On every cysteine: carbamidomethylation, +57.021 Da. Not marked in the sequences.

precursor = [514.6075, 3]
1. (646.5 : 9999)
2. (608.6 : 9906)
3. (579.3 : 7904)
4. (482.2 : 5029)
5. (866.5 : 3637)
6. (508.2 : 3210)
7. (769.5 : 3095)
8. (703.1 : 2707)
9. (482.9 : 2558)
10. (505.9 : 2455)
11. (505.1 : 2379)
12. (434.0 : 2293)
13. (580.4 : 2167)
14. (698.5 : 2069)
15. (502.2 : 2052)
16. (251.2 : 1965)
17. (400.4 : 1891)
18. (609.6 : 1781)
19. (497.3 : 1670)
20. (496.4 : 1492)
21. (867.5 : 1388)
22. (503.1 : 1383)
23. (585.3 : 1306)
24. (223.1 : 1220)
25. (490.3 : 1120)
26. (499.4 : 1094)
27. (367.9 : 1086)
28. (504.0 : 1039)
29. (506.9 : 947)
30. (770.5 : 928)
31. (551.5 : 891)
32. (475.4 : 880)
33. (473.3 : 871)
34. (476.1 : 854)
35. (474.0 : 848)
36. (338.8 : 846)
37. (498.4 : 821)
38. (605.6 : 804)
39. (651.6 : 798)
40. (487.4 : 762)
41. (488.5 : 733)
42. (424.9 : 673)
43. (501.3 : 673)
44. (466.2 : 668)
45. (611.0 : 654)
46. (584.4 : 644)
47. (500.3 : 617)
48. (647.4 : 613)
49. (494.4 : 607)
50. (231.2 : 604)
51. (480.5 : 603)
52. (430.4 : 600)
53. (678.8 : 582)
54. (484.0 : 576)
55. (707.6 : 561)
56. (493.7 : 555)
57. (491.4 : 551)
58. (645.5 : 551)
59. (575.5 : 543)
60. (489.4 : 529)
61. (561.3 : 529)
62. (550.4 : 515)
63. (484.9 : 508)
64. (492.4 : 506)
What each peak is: 769.5: y7, 866.5: y8, 434.0: y8^2+, 482.2: y9^2+, 575.5: y11^2+, 611.0: y12^2+, 646.5: y13^2+, 703.1: y14^2+, 251.2: b2, 508.2: b5, 579.3: b6, 338.8: b7^2+, 605.6: b12^2+, 698.5: b14^2+, 490.3: b5-H2O, 561.3: b6-H2O, 223.1: a2, 580.4: b6 isotope, 770.5: y7 isotope, 867.5: y8 isotope
Likeliest peptide: HIAADAPPPNKPADK - 0.99
Monoisotopic mass: 1540.7998 Da
Mass error: +0.6 ppm
Explained intensity: 50%
Cleavages seen: 10 of 14
Residues the ladder does not order: P9-P12, A13-D14

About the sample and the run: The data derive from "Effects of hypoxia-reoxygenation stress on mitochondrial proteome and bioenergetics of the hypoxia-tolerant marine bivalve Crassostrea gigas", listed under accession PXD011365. Sample: Magallana gigas. Experimental condition: material: gill mitochondria; extract: phosphoprotein-enriched mitochondrial proteins. Peptides were produced with trypsin as the protease. Fragments were measured at unit resolution, so match them within 0.5 m/z.